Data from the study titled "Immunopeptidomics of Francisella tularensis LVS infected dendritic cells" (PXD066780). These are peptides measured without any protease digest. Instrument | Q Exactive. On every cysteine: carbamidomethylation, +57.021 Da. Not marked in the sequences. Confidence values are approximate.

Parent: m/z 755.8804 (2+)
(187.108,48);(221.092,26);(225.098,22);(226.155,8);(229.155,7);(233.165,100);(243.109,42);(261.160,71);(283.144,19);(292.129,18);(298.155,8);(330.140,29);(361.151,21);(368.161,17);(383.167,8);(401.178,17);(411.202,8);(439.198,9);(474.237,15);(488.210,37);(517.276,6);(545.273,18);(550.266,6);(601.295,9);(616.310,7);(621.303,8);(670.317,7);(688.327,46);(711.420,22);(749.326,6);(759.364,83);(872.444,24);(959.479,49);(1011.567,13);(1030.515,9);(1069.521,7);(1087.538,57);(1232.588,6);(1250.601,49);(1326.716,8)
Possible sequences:
  IFYGASIASLSASHS (99%)
Chemical formula: C68H103N17O22; Backbone bonds with an ion: 12 of 14
Marked peaks: int(YG) 221.092; y(2)-H2O+ 225.098; a(2)+ 233.165; y(2)+ 243.109; b(2)+ 261.160; int(YGA) 292.129; y(3)+ 330.140; int(FYG) 368.161; y(4)-H2O+ 383.167; y(4)+ 401.178; int(FYGA) 439.198; y(5)+ 488.210; y(6)+ 601.295; b(6)-H2O+ 621.303; y(7)-H2O+ 670.317; y(7)+ 688.327; y(8)+ 759.364; y(9)+ 872.444; y(10)+ 959.479; y(11)+ 1030.515; y(12)-H2O+ 1069.521; y(12)+ 1087.538; y(13)-H2O+ 1232.588; y(13)+ 1250.601